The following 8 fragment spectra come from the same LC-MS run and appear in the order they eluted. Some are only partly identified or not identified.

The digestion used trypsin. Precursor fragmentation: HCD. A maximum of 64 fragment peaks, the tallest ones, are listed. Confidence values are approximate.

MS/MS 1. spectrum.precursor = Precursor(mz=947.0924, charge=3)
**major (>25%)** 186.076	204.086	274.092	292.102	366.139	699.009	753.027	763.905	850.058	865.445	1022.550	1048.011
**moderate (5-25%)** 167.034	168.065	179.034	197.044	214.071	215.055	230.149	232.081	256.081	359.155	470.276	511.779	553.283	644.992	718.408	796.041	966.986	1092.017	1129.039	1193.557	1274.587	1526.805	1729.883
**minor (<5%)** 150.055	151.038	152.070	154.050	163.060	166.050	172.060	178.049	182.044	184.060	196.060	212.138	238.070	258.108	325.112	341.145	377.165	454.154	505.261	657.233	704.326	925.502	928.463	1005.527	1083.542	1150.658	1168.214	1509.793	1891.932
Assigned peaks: none made
Possible identities: no confident match

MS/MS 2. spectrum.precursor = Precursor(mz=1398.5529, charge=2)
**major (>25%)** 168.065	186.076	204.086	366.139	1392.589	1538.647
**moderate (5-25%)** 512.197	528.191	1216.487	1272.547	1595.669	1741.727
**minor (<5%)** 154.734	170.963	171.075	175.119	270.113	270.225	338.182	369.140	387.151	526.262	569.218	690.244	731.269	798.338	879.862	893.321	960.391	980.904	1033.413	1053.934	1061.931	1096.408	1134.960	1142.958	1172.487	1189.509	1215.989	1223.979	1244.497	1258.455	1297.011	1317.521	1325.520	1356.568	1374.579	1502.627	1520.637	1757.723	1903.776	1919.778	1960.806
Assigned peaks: {"HexHexNAc": 366.14, "HexNAc": 204.09, "HexNAc-2H2O": 168.07, "Y1": 1392.59, "HexNAc-H2O": 186.08, "Y1+Fuc": 1538.65, "Y2+Fuc": 1741.73, "Y2": 1595.67, "Hex2HexNAc": 528.19, "HexHexNAcFuc": 512.20, "Y3": 1757.72, "Y4": 1919.78, "y1": 175.12, "Y0": 1189.51, "b3-H2O": 369.14, "Y2 2+": 798.34, "y4": 526.26, "b3": 387.15, "Y4 2+": 960.39, "y2": 338.18}
Possible identities:
- EEQYN[+1606.5867]STYR [90%]
Molecular formula: C112H174N18O64 | Mass error: -0.1 ppm | Explained intensity: 83%

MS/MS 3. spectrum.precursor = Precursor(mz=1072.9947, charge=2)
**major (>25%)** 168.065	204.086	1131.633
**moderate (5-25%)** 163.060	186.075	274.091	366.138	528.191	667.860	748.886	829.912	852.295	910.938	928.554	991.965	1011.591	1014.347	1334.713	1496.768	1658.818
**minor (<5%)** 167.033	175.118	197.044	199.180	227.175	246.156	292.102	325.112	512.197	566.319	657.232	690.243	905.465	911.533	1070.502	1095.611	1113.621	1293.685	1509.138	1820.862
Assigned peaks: {"Y1": 1131.63, "HexNAc": 204.09, "HexNAc-2H2O": 168.07, "HexHexNAc": 366.14, "HexNAc-H2O": 186.08, "Y5 2+": 910.94, "Y4 2+": 829.91, "Y2": 1334.71, "Y2 2+": 667.86, "Hex2HexNAc": 528.19, "Y0": 928.55, "Y3 2+": 748.89, "Y4": 1658.82, "Y3": 1496.77, "y1": 175.12, "Y1 2+": 566.32, "a2": 199.18, "b2": 227.18, "Y5": 1820.86, "y2": 246.16}
Possible identities:
- IILNQTAR with an N-glycan of about 1216 Da, composition not settled [90%]

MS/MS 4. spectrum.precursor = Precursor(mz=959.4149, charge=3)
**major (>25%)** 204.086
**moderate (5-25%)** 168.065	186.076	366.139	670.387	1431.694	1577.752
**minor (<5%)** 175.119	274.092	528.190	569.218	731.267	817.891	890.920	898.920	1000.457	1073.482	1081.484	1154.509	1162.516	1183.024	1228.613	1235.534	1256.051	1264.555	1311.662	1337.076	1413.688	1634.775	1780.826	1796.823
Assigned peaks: {"HexNAc": 204.09, "HexNAc-H2O": 186.08, "HexNAc-2H2O": 168.07, "y6": 670.39, "Y1": 1431.69, "HexHexNAc": 366.14, "Y1+Fuc": 1577.75, "Y2": 1634.78, "Y2+Fuc": 1780.83, "Y2 2+": 817.89, "Y0": 1228.61, "Y3": 1796.82, "Y2+Fuc 2+": 890.92, "Hex2HexNAc": 528.19, "Y3 2+": 898.92, "y1": 175.12}
Possible identities:
- EN[+1647.6132]ISDPTSPLR [90%]
Molecular formula: C115H190N20O64 | Mass error: +0.0 ppm | Explained intensity: 89%

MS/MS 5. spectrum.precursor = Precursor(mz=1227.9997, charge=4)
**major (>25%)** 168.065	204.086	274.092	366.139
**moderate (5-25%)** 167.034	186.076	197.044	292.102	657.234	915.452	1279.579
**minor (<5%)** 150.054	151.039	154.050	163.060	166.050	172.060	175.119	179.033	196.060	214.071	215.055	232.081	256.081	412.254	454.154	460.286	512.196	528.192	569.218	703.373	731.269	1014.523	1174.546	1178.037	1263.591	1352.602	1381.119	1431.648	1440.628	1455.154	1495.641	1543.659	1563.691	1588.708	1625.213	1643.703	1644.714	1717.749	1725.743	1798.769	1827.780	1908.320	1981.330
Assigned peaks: {"HexNAc": 204.09, "HexHexNAc": 366.14, "NeuAc-H2O": 274.09, "HexNAc-2H2O": 168.07, "HexHexNAcNeuAc": 657.23, "HexNAc-H2O": 186.08, "NeuAc": 292.10, "y8": 915.45, "Y1 2+": 1279.58, "Hex2HexNAc": 528.19, "y6": 703.37, "Y1+Fuc 2+": 1352.60, "y4": 460.29, "y1": 175.12, "Y0 2+": 1178.04, "HexHexNAcFuc": 512.20, "y10": 1174.55, "b15-CH4SO": 1588.71, "Y2 2+": 1381.12, "y13": 1495.64, "y9": 1014.52, "y13-CH4SO": 1431.65, "b13": 1440.63}
Possible identities:
- GLTFQQN[+2553.9097]ASSM[+15.9949]C[+57.0215]VPDQDTAIR [90%]
Molecular formula: C194H314N36O106S2 | Mass error: -0.6 ppm | Explained intensity: 85%

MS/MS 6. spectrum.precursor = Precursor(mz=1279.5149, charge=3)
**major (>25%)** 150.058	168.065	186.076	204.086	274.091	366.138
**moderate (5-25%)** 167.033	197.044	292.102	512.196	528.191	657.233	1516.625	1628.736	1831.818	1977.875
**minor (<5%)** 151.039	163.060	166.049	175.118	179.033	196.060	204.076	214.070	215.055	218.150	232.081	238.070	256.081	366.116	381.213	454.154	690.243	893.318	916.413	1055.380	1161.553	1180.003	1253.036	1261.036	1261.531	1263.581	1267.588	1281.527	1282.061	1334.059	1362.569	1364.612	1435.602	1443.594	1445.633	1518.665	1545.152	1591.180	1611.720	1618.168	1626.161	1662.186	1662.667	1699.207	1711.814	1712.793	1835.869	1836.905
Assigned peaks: none made
Possible identities: unidentified

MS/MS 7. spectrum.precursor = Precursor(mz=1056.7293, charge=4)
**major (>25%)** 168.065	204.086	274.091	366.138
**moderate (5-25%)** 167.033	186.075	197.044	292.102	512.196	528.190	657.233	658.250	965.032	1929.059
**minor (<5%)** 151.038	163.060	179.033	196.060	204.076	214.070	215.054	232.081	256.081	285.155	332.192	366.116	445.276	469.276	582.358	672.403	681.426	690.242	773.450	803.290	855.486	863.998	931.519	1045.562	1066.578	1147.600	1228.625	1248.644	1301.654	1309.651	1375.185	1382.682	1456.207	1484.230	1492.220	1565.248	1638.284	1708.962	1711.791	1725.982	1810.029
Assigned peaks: {"HexNAc": 204.09, "HexHexNAc": 366.14, "HexNAc-2H2O": 168.07, "NeuAc-H2O": 274.09, "HexNAc-H2O": 186.08, "HexHexNAcFuc": 512.20, "NeuAc": 292.10, "Y1": 1929.06, "Y1 2+": 965.03, "Hex2HexNAc": 528.19, "HexHexNAcNeuAc": 657.23, "Y4 2+": 1228.63, "Y0": 1725.98, "Y5 2+": 1309.65, "y10": 931.52, "y4": 445.28, "y3": 332.19, "Y3 2+": 1147.60, "b7": 681.43, "y11": 1045.56, "b6": 582.36, "y7": 672.40, "b3": 285.16, "y8": 773.45, "b5": 469.28, "Y2 2+": 1066.58}
Possible identities:
- GLNIALVNGTTGAVLGQK plus an N-glycan near 2497 Da; its composition is open, taking the precursor as the M+1 isotope peak [90%]

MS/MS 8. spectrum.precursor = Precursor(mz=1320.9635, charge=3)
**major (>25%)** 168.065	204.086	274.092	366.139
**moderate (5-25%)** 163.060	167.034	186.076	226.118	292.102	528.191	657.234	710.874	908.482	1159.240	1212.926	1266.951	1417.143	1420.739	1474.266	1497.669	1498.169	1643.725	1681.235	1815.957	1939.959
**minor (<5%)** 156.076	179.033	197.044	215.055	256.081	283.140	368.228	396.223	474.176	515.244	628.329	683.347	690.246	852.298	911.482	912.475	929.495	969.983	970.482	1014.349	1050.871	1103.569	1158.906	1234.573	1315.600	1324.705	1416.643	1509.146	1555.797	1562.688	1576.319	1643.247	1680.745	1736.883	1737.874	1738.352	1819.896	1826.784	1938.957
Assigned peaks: {"HexNAc": 204.09, "HexHexNAc": 366.14, "HexNAc-2H2O": 168.07, "HexNAc-H2O": 186.08, "Y1 2+": 1474.27, "y13": 1420.74, "y13 2+": 710.87, "y17": 1815.96, "Y4 3+ isotope": 1159.24, "Hex2HexNAc": 528.19, "Y5 3+": 1212.93, "int. PQ": 226.12, "y17 2+": 908.48, "int. PQG": 283.14, "Y4 3+": 1158.91, "b13": 1324.71, "b9-H2O": 911.48, "y6": 683.35, "b6": 628.33, "Y2 3+": 1050.87, "int. IPQG": 396.22, "b9": 929.50, "b5": 515.24}
Possible identities:
- IADTNITSIPQGLPPSLTELHLDGNK plus an N-glycan near 1216 Da; its composition is open [90%]